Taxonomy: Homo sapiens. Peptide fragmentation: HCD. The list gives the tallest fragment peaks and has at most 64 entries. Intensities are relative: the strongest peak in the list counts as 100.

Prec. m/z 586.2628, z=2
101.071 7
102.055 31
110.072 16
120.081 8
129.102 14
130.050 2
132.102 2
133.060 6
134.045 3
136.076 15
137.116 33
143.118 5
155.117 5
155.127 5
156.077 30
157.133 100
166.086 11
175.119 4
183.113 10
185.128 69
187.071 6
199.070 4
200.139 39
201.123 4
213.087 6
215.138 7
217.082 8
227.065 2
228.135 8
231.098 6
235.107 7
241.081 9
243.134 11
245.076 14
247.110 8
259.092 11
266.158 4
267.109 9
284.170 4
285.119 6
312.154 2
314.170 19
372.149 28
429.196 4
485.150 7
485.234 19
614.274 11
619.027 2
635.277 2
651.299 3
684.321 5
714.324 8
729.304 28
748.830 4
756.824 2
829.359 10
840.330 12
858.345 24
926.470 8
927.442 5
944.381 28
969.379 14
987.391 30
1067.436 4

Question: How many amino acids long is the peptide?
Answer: It has 10 residues.

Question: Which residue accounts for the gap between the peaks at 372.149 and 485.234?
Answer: The spacing comes out at 113.085. That corresponds to leucine or isoleucine (L/I), residue mass 113.084.

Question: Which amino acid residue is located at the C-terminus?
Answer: It is histidine (H).

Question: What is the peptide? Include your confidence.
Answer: ALEEN(deam)EISEH (99%)

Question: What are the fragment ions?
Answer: 157.133 is a2, 185.128 is b2, 102.055 is Imm-E, 987.391 is y8, 156.077 is y1, 729.304 is y6, 372.149 is y3, 858.345 is y7, 485.234 is y4, 314.170 is b3, 110.072 is Imm-H, 245.076 is internal EN(deam), 969.379 is y8-H2O, 840.330 is y7-H2O, 259.092 is internal EE, 243.134 is internal LE, 614.274 is y5, 183.113 is internal IS-H2O, 241.081 is internal EE-H2O, 267.109 is y2-H2O, 217.082 is internal SE, 215.138 is internal LE-CO, 231.098 is internal EE-CO, 285.119 is y2, 201.123 is internal IS, 199.070 is internal SE-H2O, 227.065 is internal EN(deam)-H2O

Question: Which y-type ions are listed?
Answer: y1, y2, y3, y4, y5, y6, y7 and y8.

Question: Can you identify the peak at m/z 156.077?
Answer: At m/z 156.077: y1, corresponding to the last residue (H), charge 1+.